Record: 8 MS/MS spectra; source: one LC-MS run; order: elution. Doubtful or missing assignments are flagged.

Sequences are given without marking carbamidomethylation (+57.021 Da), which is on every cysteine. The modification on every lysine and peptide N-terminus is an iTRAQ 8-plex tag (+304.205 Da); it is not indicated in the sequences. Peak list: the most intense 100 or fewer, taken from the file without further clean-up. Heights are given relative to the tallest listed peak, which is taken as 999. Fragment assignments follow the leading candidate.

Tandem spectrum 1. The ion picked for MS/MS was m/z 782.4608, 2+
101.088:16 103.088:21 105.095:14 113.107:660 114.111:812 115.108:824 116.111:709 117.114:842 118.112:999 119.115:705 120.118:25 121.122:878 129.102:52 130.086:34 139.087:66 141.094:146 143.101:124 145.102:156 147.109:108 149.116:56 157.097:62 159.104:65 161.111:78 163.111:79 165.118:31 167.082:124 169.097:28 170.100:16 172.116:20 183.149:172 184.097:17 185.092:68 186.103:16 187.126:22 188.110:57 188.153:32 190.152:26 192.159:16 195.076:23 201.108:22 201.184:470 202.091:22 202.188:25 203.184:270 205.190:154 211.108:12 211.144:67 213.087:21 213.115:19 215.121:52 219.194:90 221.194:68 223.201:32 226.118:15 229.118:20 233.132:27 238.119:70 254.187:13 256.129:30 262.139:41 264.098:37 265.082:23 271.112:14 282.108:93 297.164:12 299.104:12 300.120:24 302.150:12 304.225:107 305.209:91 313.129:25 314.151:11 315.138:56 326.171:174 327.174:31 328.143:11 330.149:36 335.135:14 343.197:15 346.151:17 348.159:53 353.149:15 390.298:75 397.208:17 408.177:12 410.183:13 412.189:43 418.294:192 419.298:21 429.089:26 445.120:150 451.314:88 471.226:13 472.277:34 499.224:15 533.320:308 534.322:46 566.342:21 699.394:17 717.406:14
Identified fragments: 113.107 is reporter ion | 114.111 is reporter ion | 115.108 is reporter ion | 116.111 is reporter ion | 117.114 is reporter ion | 118.112 is reporter ion | 119.115 is reporter ion | 120.118 is reporter ion | 121.122 is reporter ion | 305.209 is cleaved tag | 390.298 is a1 | 418.294 is b1 | 419.298 is b1 M+1 | 451.314 is y1 | 533.320 is b2 | 534.322 is b2 M+1 | 566.342 is y2 | 699.394 is b4-18 | 717.406 is b4
Peptide call: IDPSAPLDK
Assignment confidence: 90%
Alternative assignments: none found
PTMs: only the fixed ones
Monoisotopic mass: 1562.9129 Da
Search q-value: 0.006
Precursor neutral mass: 1562.907 Da

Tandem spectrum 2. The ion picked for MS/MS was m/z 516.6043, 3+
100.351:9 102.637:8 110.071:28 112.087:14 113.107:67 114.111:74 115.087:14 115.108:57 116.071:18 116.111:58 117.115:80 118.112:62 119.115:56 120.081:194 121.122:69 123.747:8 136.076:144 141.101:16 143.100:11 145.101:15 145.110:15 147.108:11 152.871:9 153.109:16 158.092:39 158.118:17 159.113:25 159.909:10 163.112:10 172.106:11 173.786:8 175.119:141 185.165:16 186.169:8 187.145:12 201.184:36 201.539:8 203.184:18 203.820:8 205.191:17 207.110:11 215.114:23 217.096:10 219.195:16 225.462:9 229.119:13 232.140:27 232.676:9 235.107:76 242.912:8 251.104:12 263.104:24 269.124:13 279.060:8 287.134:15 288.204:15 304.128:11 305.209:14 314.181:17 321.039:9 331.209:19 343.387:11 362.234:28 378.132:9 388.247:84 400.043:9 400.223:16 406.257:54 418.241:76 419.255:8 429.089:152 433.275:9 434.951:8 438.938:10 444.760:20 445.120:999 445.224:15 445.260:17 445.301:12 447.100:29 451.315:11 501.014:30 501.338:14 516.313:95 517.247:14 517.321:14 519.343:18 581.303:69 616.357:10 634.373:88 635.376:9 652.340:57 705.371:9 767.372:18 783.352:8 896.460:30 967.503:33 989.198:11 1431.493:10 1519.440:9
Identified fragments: 112.087 is Imm-R-17 | 113.107 is reporter ion | 114.111 is reporter ion | 115.108 is reporter ion | 116.111 is reporter ion | 117.115 is reporter ion | 118.112 is reporter ion | 119.115 is reporter ion | 121.122 is reporter ion | 136.076 is Imm-Y | 158.092 is y1-17 | 175.119 is y1 | 215.114 is y2-17 | 232.140 is y2 | 305.209 is cleaved tag | 314.181 is y3-17 | 331.209 is y3 | 378.132 is int(DFD) | 400.223 is y4-18 | 406.257 is b1 | 418.241 is y4 | 501.338 is b2-18 | 519.343 is b2 | 581.303 is y5 | 616.357 is b3-18 | 634.373 is b3 | 635.376 is b3 M+1 | 652.340 is y6 | 767.372 is y7 | 896.460 is b5 | 967.503 is b6
Peptide call: TIDFDAYSVGR
Assignment confidence: 99%
Alternative assignments: none found
PTMs: only the fixed ones
Monoisotopic mass: 1546.7934 Da
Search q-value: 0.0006
Protein: Dihydropyrimidinase-related protein 1 (Crmp1, A0A8I6A2Y7)
Precursor neutral mass: 1546.791 Da

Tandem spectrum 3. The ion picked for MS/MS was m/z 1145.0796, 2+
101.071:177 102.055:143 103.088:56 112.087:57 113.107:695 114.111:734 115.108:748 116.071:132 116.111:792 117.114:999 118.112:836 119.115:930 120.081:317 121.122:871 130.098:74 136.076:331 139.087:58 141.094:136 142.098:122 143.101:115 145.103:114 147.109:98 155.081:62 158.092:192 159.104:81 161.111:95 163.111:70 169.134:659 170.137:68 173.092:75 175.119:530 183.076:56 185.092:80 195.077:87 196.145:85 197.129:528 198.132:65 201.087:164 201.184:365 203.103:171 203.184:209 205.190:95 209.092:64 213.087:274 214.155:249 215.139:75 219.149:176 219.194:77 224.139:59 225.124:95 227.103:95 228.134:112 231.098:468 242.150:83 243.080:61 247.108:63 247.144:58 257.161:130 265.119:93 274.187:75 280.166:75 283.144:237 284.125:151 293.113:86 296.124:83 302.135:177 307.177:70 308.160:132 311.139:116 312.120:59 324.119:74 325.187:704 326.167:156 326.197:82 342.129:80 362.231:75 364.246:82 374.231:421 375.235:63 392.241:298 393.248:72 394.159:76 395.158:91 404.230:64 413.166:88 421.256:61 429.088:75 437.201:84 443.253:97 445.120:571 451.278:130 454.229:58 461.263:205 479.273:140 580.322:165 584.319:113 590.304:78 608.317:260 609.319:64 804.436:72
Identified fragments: 101.071 is Imm-Q | 102.055 is Imm-E | 112.087 is Imm-R-17 | 113.107 is reporter ion | 114.111 is reporter ion | 115.108 is reporter ion | 116.111 is reporter ion | 117.114 is reporter ion | 118.112 is reporter ion | 119.115 is reporter ion | 121.122 is reporter ion | 136.076 is Imm-Y | 158.092 is y1-17 | 175.119 is y1 | 257.161 is y2-17 | 274.187 is y2 | 284.125 is int(TEA-18) | 302.135 is int(TEA) | 308.160 is int(EPV-18) | 325.187 is int(PVQ) | 326.167 is int(EPV) | 364.246 is a1 | 392.241 is b1 | 393.248 is b1 M+1 | 394.159 is int(TEY) | 404.230 is y3-17 | 421.256 is y3 | 451.278 is a2 | 454.229 is int(EPVQ) | 461.263 is b2-18 | 479.273 is b2 | 580.322 is a3 | 584.319 is y4 | 590.304 is b3-18 | 608.317 is b3 | 609.319 is b3 M+1 | 804.436 is b5
Peptide call: SSEPVQLTEAETEYFVR
Assignment confidence: 99%
Alternative assignments: none found
PTMs: only the fixed ones
Monoisotopic mass: 2288.1479 Da
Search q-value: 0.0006
Protein: Coatomer subunit gamma-2 (Copg2, D4ABY2)
Precursor neutral mass: 2288.145 Da

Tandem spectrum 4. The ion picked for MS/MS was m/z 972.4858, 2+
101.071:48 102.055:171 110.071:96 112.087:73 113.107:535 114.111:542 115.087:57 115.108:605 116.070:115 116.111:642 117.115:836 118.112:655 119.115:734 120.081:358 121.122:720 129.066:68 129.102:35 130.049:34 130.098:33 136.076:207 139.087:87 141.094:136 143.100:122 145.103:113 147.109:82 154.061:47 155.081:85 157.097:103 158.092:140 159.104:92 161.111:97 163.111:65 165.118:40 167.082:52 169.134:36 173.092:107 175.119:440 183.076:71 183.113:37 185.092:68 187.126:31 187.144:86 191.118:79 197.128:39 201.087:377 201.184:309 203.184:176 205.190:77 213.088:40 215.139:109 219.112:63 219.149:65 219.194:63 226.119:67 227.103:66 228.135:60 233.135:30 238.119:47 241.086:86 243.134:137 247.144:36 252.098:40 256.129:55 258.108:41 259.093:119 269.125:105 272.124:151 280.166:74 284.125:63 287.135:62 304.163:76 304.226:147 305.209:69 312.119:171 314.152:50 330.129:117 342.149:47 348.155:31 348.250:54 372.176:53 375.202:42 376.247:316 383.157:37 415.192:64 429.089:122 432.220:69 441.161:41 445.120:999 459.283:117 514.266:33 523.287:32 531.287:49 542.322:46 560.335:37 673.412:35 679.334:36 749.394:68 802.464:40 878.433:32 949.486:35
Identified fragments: 102.055 is Imm-E | 112.087 is Imm-R-17 | 113.107 is reporter ion | 114.111 is reporter ion | 115.108 is reporter ion | 116.111 is reporter ion | 117.115 is reporter ion | 118.112 is reporter ion | 119.115 is reporter ion | 121.122 is reporter ion | 158.092 is y1-17 | 175.119 is y1 | 287.135 is y2-17 | 304.163 is y2 | 305.209 is cleaved tag | 348.250 is a1 | 375.202 is y3 | 376.247 is b1 | 415.192 is y4-17 | 432.220 is y4 | 459.283 is b2-64 | 514.266 is y5-17 | 523.287 is b2 | 531.287 is y5 | 560.335 is b3-64 | 673.412 is b4-64 | 749.394 is y7 | 802.464 is b5-64 | 878.433 is y8 | 949.486 is y9
Peptide call: AM(+15.99)TLEEAEAFVGAER
Assignment confidence: 99%
Alternative assignments: none found
PTMs: oxidation on M2
Monoisotopic mass: 1942.9613 Da
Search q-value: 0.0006
Protein: Plexin-B2 (Plxnb2, A6K7K6)
Precursor neutral mass: 1942.957 Da

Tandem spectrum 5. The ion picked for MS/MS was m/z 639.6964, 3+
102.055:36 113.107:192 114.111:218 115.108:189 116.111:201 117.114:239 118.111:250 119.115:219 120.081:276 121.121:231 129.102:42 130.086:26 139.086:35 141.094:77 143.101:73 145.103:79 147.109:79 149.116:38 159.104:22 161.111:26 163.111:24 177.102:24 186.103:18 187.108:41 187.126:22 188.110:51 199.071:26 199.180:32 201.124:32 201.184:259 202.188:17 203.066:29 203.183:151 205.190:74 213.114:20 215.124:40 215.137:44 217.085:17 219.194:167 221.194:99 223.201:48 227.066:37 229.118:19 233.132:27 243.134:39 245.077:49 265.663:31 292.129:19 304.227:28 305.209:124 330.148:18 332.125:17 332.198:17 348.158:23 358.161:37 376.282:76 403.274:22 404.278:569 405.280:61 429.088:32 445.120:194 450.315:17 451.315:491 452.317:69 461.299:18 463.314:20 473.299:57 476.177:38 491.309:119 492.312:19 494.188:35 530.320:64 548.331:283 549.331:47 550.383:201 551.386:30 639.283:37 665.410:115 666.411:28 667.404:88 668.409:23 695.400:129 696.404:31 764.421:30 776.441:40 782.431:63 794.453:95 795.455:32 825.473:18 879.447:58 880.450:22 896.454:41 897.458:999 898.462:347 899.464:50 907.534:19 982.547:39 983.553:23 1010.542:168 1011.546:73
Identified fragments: 102.055 is Imm-E | 113.107 is reporter ion | 114.111 is reporter ion | 115.108 is reporter ion | 116.111 is reporter ion | 117.114 is reporter ion | 118.111 is reporter ion | 119.115 is reporter ion | 121.121 is reporter ion | 201.124 is int(DL-28) | 203.066 is int(SD) | 215.137 is int(IE-28) | 217.085 is int(ED-28) | 227.066 is int(ED-18) | 229.118 is int(DL) | 243.134 is int(IE) | 245.077 is int(ED) | 292.129 is int(SGF) | 305.209 is cleaved tag | 358.161 is int(IED) | 376.282 is a1 | 404.278 is b1 | 405.280 is b1 M+1 | 451.315 is y1 | 452.317 is y1 M+1 | 463.314 is a2 | 473.299 is b2-18 | 491.309 is b2 | 492.312 is b2 M+1 | 530.320 is b3-18 | 548.331 is b3 | 549.331 is b3 M+1 | 550.383 is y2 | 551.386 is y2 M+1 | 665.410 is y3 | 666.411 is y3 M+1 | 667.404 is a4 | 668.409 is a4 M+1 | 695.400 is b4 | 696.404 is b4 M+1 | 764.421 is b5-18 | 776.441 is y4-18 | 782.431 is b5 | 794.453 is y4 | 795.455 is y4 M+1 | 879.447 is b6-18 | 880.450 is b6-18 M+1 | 897.458 is b6 | 898.462 is b6 M+1 | 899.464 is b6 M+2 | 907.534 is y5 | 982.547 is a7 | 983.553 is a7 M+1 | 1010.542 is b7 | 1011.546 is b7 M+1
Peptide call: VSGFSDLIEDVK
Assignment confidence: 99%
Alternative assignments: none found
PTMs: only the fixed ones
Monoisotopic mass: 1916.0716 Da
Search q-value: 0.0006
Precursor neutral mass: 1916.067 Da

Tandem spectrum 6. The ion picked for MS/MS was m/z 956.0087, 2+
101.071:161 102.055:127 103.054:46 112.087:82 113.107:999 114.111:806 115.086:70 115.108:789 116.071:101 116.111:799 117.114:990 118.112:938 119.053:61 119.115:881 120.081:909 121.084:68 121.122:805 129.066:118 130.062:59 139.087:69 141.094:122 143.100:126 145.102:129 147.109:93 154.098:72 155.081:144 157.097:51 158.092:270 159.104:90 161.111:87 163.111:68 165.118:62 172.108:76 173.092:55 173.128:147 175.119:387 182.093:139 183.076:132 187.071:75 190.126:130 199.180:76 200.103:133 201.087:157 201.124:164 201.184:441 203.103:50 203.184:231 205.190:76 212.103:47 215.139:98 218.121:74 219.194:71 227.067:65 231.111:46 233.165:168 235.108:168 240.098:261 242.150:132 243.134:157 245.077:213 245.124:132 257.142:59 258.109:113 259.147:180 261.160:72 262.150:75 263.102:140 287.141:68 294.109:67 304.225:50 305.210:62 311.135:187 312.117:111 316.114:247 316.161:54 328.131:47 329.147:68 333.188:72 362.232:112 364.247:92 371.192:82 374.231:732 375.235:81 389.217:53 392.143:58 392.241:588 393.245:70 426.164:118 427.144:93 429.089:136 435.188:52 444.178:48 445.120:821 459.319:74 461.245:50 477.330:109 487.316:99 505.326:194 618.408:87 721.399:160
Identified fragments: 101.071 is Imm-Q | 102.055 is Imm-E | 112.087 is Imm-R-17 | 113.107 is reporter ion | 114.111 is reporter ion | 115.108 is reporter ion | 116.111 is reporter ion | 117.114 is reporter ion | 118.112 is reporter ion | 119.115 is reporter ion | 121.122 is reporter ion | 158.092 is y1-17 | 175.119 is y1 | 245.124 is y2-17 | 262.150 is y2 | 305.210 is cleaved tag | 316.161 is y3-17 | 333.188 is y3 | 364.247 is a1 | 392.241 is b1 | 393.245 is b1 M+1 | 461.245 is y4 | 477.330 is a2 | 487.316 is b2-18 | 505.326 is b2 | 618.408 is b3 | 721.399 is y6
Peptide call: SIIEQAEDFLQASR
Assignment confidence: 99%
Alternative assignments: none found
PTMs: only the fixed ones
Monoisotopic mass: 1910.0052 Da
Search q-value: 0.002
Precursor neutral mass: 1910.003 Da

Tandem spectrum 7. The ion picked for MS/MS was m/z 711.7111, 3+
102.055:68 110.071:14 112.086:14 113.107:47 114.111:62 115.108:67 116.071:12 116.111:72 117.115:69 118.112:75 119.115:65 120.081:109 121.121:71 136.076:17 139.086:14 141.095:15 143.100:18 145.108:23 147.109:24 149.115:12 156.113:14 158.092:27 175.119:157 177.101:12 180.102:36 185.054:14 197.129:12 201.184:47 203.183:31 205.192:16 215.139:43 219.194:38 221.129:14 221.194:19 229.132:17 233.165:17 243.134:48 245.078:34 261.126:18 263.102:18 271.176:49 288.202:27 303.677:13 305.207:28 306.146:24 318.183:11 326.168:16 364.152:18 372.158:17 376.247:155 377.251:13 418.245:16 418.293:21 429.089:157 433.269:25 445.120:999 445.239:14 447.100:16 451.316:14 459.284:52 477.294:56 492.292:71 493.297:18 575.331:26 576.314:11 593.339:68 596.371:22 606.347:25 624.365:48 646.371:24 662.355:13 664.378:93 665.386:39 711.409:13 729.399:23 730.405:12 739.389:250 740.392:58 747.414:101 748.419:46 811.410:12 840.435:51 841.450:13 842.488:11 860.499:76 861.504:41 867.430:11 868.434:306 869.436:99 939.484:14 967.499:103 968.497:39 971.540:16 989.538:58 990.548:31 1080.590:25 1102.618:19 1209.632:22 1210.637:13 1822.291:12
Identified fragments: 102.055 is Imm-E | 112.086 is Imm-R-17 | 113.107 is reporter ion | 114.111 is reporter ion | 115.108 is reporter ion | 116.111 is reporter ion | 117.115 is reporter ion | 118.112 is reporter ion | 119.115 is reporter ion | 121.121 is reporter ion | 158.092 is y1-17 | 175.119 is y1 | 271.176 is y2-17 | 288.202 is y2 | 305.207 is cleaved tag | 306.146 is int(TGF) | 318.183 is int(GFL) | 364.152 is int(TFD) | 376.247 is b1 | 377.251 is b1 M+1 | 418.245 is y3-17 | 459.284 is b2-18 | 477.294 is b2 | 492.292 is y4 | 493.297 is y4 M+1 | 575.331 is y5-18 | 576.314 is y5-17 | 593.339 is y5 | 596.371 is a3 | 606.347 is b3-18 | 624.365 is b3 | 646.371 is y6-18 | 664.378 is y6 | 665.386 is y6 M+1 | 739.389 is b4 | 740.392 is b4 M+1 | 747.414 is y7-64 | 748.419 is y7-64 M+1 | 811.410 is y7 | 840.435 is a5 | 841.450 is a5 M+1 | 860.499 is y8-64 | 861.504 is y8-64 M+1 | 868.434 is b5 | 869.436 is b5 M+1 | 967.499 is b6 | 968.497 is b6 M+1 | 989.538 is y9-64 | 990.548 is y9-64 M+1 | 1080.590 is b7 | 1102.618 is y10-64 | 1209.632 is b8 | 1210.637 is b8 M+1
Peptide call: ATFDEVLELM(+15.99)ATGFLR
Assignment confidence: 99%
Alternative assignments: none found
PTMs: oxidation on M10
Monoisotopic mass: 2132.1130 Da
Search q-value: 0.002
Protein: HEAT repeat containing 5B (Heatr5b, A0ABK0LGW6)
Precursor neutral mass: 2132.111 Da

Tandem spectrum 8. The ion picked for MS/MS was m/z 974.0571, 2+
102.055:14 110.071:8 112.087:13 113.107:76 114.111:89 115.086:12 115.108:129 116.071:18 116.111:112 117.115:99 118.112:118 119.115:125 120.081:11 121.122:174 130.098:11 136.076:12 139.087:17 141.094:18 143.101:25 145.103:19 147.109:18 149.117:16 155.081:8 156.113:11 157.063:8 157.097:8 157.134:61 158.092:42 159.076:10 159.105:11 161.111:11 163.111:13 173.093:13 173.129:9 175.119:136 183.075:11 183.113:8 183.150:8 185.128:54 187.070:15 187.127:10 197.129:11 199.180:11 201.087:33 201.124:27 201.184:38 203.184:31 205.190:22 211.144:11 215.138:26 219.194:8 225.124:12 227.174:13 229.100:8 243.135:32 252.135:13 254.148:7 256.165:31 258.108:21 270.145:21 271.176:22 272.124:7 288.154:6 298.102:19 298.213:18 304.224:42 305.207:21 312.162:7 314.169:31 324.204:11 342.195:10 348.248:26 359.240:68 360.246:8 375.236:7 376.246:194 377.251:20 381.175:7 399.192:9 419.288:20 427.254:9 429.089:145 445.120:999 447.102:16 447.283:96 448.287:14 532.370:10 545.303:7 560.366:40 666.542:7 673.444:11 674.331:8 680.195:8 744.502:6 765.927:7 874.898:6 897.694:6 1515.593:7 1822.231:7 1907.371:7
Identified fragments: 102.055 is Imm-E | 112.087 is Imm-R-17 | 113.107 is reporter ion | 114.111 is reporter ion | 115.108 is reporter ion | 116.111 is reporter ion | 117.115 is reporter ion | 118.112 is reporter ion | 119.115 is reporter ion | 121.122 is reporter ion | 158.092 is y1-17 | 175.119 is y1 | 258.108 is int(ADA) | 270.145 is int(LSS-18) | 271.176 is y2-17 | 288.154 is int(LSS) | 298.213 is int(ALL) | 305.207 is cleaved tag | 314.169 is int(LAE) | 348.248 is a1 | 359.240 is y3 | 360.246 is y3 M+1 | 376.246 is b1 | 377.251 is b1 M+1 | 419.288 is a2 | 427.254 is int(LLAE) | 447.283 is b2 | 448.287 is b2 M+1 | 532.370 is a3 | 545.303 is y5 | 560.366 is b3 | 673.444 is b4 | 674.331 is y6 | 744.502 is b5
Peptide call: AALLAELSSLEADALR
Assignment confidence: 80%
Alternative assignments: AALLREDRDVGSLAR isolated at M+1 (confidence 10%)
More than one sequence is compatible with the scan.
Precursor neutral mass: 1946.100 Da

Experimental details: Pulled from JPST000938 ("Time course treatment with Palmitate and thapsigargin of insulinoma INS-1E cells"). The sample was prepared from Rattus rattus. The sample: material: INS-1E insulinoma cells; strain: INS-1E. The enzyme used for digestion was trypsin. The peptide ions were fragmented by HCD; the mass spectrometer was LTQ Orbitrap Velos.